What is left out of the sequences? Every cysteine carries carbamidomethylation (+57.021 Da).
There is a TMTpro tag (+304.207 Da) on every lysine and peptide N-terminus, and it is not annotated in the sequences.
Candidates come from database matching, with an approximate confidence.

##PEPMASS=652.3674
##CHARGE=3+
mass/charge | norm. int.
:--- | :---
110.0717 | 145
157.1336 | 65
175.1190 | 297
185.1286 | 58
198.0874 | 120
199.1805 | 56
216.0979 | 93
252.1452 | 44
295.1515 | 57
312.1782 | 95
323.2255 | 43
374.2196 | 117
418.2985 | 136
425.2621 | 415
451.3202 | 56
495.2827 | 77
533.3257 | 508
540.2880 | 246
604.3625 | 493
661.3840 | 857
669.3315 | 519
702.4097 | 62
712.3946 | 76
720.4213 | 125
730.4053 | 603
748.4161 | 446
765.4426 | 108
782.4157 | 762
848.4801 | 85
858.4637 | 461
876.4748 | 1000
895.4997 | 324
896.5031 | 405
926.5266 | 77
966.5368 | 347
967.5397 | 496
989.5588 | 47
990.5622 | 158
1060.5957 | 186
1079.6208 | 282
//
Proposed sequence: LDAGSQLALIEDLHR 0.99
Formula: C79[13C]7H144N22[15N]2O27; Monoisotopic mass: 1954.0808 Da; Mass error: -0.2 ppm; Cleavages seen: 14 of 14; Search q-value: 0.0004; Protein match: EIF-2-alpha kinase activator GCN1 (GCN1, A0A9F2WDM8); Location: 2242-2256; Precursor neutral mass: 1954.080 Da
Peak assignments: H immonium = 110.0717 | int LA-CO = 157.1336 | y(1) = 175.1190 | int LA = 185.1286 | int SQ-H2O = 198.0874 | int SQ = 216.0979 | y(2)-NH3 = 295.1515 | y(2) = 312.1782 | b(1) = 418.2985 | y(3) = 425.2621 | b(2) = 533.3257 | y(4) = 540.2880 | b(3) = 604.3625 | b(4) = 661.3840 | y(5) = 669.3315 | a(5) = 720.4213 | b(5)-H2O = 730.4053 | b(5) = 748.4161 | y(6) = 782.4157 | a(6) = 848.4801 | b(6)-H2O = 858.4637 | b(6) = 876.4748 | y(7) = 895.4997 | y(8) = 966.5368 | b(7) = 989.5588 | b(8) = 1060.5957 | y(9) = 1079.6208

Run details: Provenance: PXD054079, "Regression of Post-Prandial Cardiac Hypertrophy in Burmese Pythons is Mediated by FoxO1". Species of origin: Python bivittatus. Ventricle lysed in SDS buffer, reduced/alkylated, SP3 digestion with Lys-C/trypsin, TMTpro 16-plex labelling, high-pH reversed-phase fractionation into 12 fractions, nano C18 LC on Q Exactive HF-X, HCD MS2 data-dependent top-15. Recorded for this sample: material: heart ventricle tissue; mixed: pooled feeding timepoints (TMT multiplex). Digestion protease: trypsin. Instrument for these spectra: Q Exactive HF-X. Charge deconvolution was applied to those fragments whose charge was readable.